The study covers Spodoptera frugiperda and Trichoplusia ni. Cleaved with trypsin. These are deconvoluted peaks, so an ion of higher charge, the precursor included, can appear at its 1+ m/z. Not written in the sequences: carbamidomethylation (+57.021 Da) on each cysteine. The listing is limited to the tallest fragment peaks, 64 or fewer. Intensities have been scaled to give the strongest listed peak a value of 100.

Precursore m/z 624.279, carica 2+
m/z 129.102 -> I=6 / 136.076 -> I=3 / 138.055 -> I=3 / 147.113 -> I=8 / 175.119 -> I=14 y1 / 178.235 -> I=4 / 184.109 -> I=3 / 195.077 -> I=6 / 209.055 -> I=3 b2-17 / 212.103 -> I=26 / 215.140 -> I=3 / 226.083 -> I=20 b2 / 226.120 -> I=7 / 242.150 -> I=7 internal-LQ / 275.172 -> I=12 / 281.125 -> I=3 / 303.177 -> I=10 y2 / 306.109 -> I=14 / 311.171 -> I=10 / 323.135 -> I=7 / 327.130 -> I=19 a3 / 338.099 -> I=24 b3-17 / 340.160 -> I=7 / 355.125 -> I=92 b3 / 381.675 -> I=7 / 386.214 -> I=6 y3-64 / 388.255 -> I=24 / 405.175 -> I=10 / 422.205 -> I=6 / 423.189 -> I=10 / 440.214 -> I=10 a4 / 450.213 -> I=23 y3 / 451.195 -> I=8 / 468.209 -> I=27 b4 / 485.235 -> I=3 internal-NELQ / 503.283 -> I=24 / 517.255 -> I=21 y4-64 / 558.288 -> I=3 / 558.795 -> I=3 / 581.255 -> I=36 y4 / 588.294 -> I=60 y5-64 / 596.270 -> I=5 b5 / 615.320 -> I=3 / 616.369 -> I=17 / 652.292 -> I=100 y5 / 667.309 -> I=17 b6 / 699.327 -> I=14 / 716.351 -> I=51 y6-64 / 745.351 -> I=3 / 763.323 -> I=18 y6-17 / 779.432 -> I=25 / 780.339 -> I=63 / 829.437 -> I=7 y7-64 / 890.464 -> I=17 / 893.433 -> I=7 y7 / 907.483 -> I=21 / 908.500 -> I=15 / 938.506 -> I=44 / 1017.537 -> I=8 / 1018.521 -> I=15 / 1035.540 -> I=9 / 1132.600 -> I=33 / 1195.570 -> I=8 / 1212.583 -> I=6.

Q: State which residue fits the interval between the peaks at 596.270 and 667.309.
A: Delta = 71.039; match: alanine (A) (residue mass 71.037).

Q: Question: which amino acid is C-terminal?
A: R, arginine.

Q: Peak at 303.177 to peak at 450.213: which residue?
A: Measured gap 147.036 versus residue mass 147.035: a match to methionine (M) with oxidation.

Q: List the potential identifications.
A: [-17.0265]-QNELQAMM[+15.9949]QR
Reliability: confident
Runners-up: none